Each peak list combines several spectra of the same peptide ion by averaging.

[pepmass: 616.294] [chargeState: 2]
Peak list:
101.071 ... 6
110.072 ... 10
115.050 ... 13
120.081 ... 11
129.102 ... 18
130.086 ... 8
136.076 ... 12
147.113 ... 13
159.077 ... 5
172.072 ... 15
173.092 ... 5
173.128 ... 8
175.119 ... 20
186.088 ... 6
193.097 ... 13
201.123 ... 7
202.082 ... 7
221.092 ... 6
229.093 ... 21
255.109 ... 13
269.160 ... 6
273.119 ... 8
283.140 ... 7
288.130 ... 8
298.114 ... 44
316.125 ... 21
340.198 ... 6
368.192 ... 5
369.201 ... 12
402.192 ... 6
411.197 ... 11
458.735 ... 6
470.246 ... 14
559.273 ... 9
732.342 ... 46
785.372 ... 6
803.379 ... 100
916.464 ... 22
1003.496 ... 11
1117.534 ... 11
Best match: [Carbamyl]-AGGSIADFTGHR, 0.99
Mods: carbamylation on the N-terminus | Calculated mass: 1230.5741 Da | Share of listed intensity explained: 77%
Annotation: y1 = 175.119, y3 = 369.201, y4 = 470.246, y6 = 732.342, y7 = 803.379, y7²⁺ = 402.192, y8 = 916.464, y8²⁺ = 458.735, y9 = 1003.496, y11 = 1117.534, y11²⁺ = 559.273, b1 = 115.050, b2 = 172.072, b3 = 229.093, b4 = 316.125, y7-H2O = 785.372, b4-H2O = 298.114, b5-H2O = 411.197, a4 = 288.130, internal-TG = 159.077, internal-SI-CO = 173.128, internal-SI = 201.123, internal-GGS = 202.082, Imm-H = 110.072, Imm-F = 120.081

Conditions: The specimen is from Escherichia coli. Fragmentation by HCD.